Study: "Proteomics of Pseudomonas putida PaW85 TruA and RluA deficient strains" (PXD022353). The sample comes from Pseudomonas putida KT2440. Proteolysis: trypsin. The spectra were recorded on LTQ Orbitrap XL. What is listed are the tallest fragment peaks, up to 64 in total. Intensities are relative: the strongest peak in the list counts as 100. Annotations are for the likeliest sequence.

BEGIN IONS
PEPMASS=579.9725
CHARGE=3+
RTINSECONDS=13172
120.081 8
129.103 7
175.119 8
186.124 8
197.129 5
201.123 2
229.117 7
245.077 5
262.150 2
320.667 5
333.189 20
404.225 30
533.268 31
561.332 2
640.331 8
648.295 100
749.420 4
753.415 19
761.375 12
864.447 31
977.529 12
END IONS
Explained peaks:
175.119 y1 +R
262.150 y2 +S
333.189 y3 +A
404.225 y4 +A
533.268 y5 +E
648.295 y6 +D
761.375 y7 +I
749.420 b7
864.447 b8 +D
977.529 b9 +L
197.129 a2
201.123 internal-ID-CO
229.117 internal-ID
245.077 internal-DE
640.331 internal-PDKAID
Call: [Gln->pyro-Glu]-QLPDKAIDLIDEAASR, 99%
Mass error: +0.7 ppm | Backbone bonds with an ion: 9 of 15 | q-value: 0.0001 | Protein: Chaperone protein ClpB (clpB, Q88Q71) | Position in protein: 385-400 | Observed mass: 1736.896 Da